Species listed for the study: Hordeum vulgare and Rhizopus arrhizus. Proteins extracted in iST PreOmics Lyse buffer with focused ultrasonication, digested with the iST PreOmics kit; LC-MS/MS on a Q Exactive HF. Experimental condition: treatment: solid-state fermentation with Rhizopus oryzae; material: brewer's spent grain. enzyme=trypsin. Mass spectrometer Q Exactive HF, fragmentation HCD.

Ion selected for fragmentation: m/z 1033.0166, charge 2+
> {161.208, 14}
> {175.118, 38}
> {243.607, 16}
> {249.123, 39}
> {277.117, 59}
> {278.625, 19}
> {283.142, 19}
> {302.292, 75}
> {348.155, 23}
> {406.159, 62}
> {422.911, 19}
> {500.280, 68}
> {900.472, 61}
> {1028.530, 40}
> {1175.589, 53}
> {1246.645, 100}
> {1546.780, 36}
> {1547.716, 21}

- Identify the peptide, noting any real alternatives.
  FEEINSVAFQGTIEPVER [0.99]

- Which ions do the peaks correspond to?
  1246.645 y11; 500.280 y4; 406.159 b3; 900.472 y8; 277.117 b2; 1175.589 y10; 1028.530 y9; 249.123 a2; 175.118 y1; 1546.780 y14

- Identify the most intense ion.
  The annotation at m/z 1246.645 is y11, which stands for the last 11 residues (AFQGTIEPVER), charge 1+.

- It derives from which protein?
  Heat shock protein sks2 (G6F64_000741, A0A9P6XJK6, Rhizopus oryzae), residues 304 to 321; number of other genes with the same peptide: 1.

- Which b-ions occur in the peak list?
  b2 and b3.